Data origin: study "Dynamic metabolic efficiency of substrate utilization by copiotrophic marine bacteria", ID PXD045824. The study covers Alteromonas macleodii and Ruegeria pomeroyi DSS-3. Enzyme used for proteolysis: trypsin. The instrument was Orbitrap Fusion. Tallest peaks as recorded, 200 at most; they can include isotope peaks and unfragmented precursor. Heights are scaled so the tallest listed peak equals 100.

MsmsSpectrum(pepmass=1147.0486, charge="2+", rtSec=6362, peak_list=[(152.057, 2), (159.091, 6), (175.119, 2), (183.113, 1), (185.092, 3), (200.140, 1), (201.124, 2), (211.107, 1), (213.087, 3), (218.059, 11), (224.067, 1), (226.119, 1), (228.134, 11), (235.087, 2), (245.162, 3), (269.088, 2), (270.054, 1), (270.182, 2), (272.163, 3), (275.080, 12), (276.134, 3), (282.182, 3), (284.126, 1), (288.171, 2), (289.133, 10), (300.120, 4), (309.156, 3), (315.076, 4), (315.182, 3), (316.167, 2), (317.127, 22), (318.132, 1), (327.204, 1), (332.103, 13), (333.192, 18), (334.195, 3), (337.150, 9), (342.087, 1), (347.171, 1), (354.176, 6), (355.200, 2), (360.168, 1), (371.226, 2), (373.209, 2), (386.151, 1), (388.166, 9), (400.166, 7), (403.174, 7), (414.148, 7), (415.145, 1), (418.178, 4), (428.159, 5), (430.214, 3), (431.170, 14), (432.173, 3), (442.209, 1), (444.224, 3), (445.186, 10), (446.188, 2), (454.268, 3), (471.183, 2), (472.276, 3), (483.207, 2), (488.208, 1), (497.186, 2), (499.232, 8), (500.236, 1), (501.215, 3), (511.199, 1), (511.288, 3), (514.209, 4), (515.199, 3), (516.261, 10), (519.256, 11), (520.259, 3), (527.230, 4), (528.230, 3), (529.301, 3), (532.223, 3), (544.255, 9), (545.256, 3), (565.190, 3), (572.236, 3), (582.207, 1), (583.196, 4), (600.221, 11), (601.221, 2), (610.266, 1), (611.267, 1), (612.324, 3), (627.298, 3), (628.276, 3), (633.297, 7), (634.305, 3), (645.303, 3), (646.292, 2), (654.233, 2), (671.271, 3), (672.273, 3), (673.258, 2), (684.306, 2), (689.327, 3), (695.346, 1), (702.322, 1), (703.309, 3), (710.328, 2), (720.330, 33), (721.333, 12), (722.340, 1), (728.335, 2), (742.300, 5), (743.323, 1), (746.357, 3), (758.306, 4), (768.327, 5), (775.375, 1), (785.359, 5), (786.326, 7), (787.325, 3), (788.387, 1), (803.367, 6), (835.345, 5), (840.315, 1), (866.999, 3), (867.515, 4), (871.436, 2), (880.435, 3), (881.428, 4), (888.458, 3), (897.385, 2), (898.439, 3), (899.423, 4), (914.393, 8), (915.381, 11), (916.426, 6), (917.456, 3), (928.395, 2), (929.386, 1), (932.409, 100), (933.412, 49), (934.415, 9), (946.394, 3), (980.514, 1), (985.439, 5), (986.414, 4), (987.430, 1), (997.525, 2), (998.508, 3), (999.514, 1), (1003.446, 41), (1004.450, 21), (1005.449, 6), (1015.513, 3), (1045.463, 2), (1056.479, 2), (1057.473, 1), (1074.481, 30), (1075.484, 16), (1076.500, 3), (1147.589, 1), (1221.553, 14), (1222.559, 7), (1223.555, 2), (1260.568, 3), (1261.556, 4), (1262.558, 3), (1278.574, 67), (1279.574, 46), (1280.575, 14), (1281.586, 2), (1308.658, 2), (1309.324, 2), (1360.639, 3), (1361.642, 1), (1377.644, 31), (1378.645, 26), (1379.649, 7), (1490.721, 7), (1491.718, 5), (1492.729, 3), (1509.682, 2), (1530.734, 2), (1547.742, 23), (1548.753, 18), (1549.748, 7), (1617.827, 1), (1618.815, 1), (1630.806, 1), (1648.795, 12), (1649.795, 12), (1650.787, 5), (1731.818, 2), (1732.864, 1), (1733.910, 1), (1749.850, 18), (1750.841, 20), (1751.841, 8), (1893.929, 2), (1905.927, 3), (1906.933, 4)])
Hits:
  LNC[+57.0215]GVTTGLVGFAAPDSNGEWK - firm, 99%
PTMs: carbamidomethylation on C3 | Formula: C100H153N27O33S | Calculated monoisotopic mass: 2292.0845 Da | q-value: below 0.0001 | Protein's organism: Ruegeria pomeroyi | Stretches of unproven order: L1-N2, G19-E20, W21-K22
Interpreted peaks: 333.192 y2, 519.256 y4, 633.297 y5, 720.330 y6, 835.345 y7, 932.409 y8, 1003.446 y9, 1074.481 y10, 1221.553 y11, 1278.574 y12, 1377.644 y13, 689.327 y13^2, 1490.721 y14, 1547.742 y15, 1648.795 y16, 1749.850 y17, 1905.927 y19, 228.134 b2, 388.166 b3, 445.186 b4, 544.255 b5, 645.303 b6, 746.357 b7, 803.367 b8, 1015.513 b10, 315.182 y2-H2O, 316.167 y2-NH3, 444.224 y3-H2O, 702.322 y6-H2O, 703.309 y6-NH3, 914.393 y8-H2O, 915.381 y8-NH3, 985.439 y9-H2O, 986.414 y9-NH3, 1056.479 y10-H2O, 1260.568 y12-H2O, 1261.556 y12-NH3, 1530.734 y15-NH3, 1630.806 y16-H2O, 1731.818 y17-H2O, 211.107 b2-NH3, 428.159 b4-NH3, 527.230 b5-NH3, 627.298 b6-H2O, 628.276 b6-NH3, 728.335 b7-H2O, 785.359 b8-H2O, 898.439 b9-H2O, 899.423 b9-NH3, 997.525 b10-H2O, 998.508 b10-NH3, 200.140 a2, 360.168 a3, 516.261 a5, 775.375 a8, 183.113 int. VT-H2O, 185.092 int. PD-CO, 201.124 int. VT, 213.087 int. PD, 218.059 int. C[+57.0215]G, 270.182 int. GLV, 272.163 int. TGL, 275.080 int. NC[+57.0215], 276.134 int. GFA, 284.126 int. APD, 300.120 int. PDS, 317.127 int. C[+57.0215]GV, 327.204 int. GLVG, 332.103 int. NC[+57.0215]G, 347.171 int. GFAA, 371.226 int. TGLV, 373.209 int. TTGL, 418.178 int. C[+57.0215]GVT, 431.170 int. NC[+57.0215]GV, 471.183 int. PDSNG, 159.091 immonium W, 318.132 int. C[+57.0215]GV M+1, 334.195 y2 M+1, 432.173 int. NC[+57.0215]GV M+1, 446.188 b4 M+1, 520.259 y4 M+1, 545.256 b5 M+1, 634.305 y5 M+1, 721.333 y6 M+1, 722.340 y6 M+2, 933.412 y8 M+1, 934.415 y8 M+2, 999.514 b10-NH3 M+1, 1004.450 y9 M+1, 1005.449 y9 M+2, 1057.473 y10-H2O M+1, 1075.484 y10 M+1, 1222.559 y11 M+1, 1223.555 y11 M+2, 1262.558 y12-NH3 M+1, 1279.574 y12 M+1, 1280.575 y12 M+2, 1281.586 y12 M+3, 1378.645 y13 M+1, 1379.649 y13 M+2, 1491.718 y14 M+1, 1492.729 y14 M+2, 1548.753 y15 M+1, 1549.748 y15 M+2, 1649.795 y16 M+1, 1650.787 y16 M+2, 1750.841 y17 M+1, 1751.841 y17 M+2, 1906.933 y19 M+1